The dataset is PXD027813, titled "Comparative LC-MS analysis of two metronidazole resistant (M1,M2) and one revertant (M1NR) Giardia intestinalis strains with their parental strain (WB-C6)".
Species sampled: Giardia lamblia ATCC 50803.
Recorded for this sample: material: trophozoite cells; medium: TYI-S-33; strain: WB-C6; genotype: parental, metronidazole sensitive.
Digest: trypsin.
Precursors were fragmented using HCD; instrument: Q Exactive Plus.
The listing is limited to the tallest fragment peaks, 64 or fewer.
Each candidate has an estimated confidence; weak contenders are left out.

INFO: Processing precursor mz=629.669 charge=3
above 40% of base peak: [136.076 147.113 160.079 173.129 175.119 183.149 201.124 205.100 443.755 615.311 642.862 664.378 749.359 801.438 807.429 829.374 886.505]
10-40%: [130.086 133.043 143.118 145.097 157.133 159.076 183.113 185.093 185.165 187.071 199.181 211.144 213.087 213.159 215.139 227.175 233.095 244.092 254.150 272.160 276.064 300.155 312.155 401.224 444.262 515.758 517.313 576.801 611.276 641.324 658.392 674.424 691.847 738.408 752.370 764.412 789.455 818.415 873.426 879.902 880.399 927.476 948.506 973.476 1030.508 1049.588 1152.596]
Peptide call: DALAMTPIDTVLDKQQK (confidence 0.90)
Mods: none
Explained intensity: 10%
Source protein: pyruvate dehydrogenase (NADP(+)) (GL50803_00114609, E2RTZ1)
Organism: Giardia intestinalis
Fragment ions: 147.11 [y1] | 642.86 [y11(2+)] | 159.08 [a2] | 187.07 [b2] | 130.09 [y1-NH3] | 300.16 [b3] | 272.16 [a3]